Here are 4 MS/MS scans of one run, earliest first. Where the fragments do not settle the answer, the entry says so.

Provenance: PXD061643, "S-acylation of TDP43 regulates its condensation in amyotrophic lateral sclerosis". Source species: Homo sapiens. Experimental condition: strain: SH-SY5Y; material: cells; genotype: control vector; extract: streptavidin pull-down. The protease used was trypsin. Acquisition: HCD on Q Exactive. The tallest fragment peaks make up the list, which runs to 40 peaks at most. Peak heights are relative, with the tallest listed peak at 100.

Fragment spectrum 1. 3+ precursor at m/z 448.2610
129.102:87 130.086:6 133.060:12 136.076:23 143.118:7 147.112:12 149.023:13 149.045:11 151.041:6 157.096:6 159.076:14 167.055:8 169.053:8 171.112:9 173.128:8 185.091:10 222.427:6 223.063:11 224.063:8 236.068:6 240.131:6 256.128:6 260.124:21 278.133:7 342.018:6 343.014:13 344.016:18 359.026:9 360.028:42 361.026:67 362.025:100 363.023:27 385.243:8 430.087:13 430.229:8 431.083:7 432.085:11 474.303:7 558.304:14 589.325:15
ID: VKPSAASIDAAK[+57.0215]K, probability 35%
Peak annotations: 129.102 = y1-H2O; 589.325 = y5; 558.304 = y11++; 147.112 = y1; 474.303 = y4; 130.086 = y1-NH3

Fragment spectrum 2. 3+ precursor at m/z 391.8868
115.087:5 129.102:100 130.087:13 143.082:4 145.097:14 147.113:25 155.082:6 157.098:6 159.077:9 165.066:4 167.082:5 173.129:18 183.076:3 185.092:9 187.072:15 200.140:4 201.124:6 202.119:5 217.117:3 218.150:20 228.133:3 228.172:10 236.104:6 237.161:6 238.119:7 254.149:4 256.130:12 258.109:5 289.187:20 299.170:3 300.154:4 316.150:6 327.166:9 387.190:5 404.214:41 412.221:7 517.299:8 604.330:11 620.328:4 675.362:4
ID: VKP[+15.9949]SAASIDAAK, probability 70%
Peak annotations: 129.102 = y1-H2O; 404.214 = y4; 147.113 = y1; 289.187 = y3; 218.150 = y2; 145.097 = y3++; 130.087 = y1-NH3; 604.330 = y6; 228.172 = b2; 517.299 = y5; 201.124 = y2-NH3; 316.150 = int(SID); 258.109 = int(DAA); 387.190 = y4-NH3; 200.140 = y2-H2O; 675.362 = y7; 300.154 = int(IDA)

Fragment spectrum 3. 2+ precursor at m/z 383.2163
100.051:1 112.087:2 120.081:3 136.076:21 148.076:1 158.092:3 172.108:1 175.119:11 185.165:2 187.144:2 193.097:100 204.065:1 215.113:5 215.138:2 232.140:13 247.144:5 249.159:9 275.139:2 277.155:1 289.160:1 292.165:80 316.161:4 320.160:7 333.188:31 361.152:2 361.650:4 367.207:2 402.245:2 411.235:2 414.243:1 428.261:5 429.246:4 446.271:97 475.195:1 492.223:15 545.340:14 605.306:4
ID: FTARGGR at M+1, probability 40% or LYVTGGR, probability 5%
Peak annotations, taking the likeliest candidate: 292.165 = a3; 232.140 = y2; 175.119 = y1; 320.160 = b3; 215.113 = y2-NH3; 158.092 = y1-NH3; 120.081 = F immonium; 112.087 = R-NH3 immonium; 289.160 = y3

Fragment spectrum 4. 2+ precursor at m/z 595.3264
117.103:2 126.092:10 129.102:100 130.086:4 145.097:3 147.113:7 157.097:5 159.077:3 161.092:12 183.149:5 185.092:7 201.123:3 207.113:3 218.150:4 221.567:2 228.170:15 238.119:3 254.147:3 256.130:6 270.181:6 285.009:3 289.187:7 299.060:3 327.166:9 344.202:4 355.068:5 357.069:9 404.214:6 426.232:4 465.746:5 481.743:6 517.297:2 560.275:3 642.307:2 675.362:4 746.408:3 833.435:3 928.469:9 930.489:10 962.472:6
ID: VPFTDLLDAAK, probability 90%
Peak annotations: 129.102 = y1-H2O; 147.113 = y1; 289.187 = y3; 404.214 = y4; 344.202 = b3; 218.150 = y2; 130.086 = y1-NH3; 560.275 = b5; 201.123 = y2-NH3; 517.297 = y5